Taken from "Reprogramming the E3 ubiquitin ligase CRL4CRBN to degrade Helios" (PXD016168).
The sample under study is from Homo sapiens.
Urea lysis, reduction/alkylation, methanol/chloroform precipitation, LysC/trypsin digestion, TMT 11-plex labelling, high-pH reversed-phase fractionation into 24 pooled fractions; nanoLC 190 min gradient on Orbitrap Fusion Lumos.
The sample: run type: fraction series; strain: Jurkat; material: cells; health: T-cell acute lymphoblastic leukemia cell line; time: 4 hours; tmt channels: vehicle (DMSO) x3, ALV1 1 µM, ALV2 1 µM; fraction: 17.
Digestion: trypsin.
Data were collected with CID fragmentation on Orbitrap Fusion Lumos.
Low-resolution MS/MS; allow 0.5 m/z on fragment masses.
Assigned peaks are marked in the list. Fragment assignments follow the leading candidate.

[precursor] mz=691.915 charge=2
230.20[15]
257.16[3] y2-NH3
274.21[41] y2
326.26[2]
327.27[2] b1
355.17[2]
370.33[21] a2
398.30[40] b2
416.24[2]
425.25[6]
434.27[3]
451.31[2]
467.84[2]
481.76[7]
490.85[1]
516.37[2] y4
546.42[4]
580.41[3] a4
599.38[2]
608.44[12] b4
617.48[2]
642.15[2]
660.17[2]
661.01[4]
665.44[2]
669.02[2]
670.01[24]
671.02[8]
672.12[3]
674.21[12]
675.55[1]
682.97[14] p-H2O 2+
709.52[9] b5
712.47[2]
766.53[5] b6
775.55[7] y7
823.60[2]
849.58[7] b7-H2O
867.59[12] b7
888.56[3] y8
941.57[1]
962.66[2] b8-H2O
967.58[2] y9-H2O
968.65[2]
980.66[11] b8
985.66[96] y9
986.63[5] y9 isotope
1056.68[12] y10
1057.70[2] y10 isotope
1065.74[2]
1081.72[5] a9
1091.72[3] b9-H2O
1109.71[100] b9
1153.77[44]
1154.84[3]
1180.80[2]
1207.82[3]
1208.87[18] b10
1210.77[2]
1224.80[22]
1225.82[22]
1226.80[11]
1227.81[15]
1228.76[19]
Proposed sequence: (+229.16)-PAPLTGTLEVR
Confidence: 0.99
Modifications: a TMT 6/10/11-plex tag on the N-terminus
Elemental formula: C59[13C]4H108N15[15N]O18
Backbone bonds with an ion: 10 of 10
Protein: Serine/threonine-protein kinase N1 (PKN1, Q16512)
Species: Homo sapiens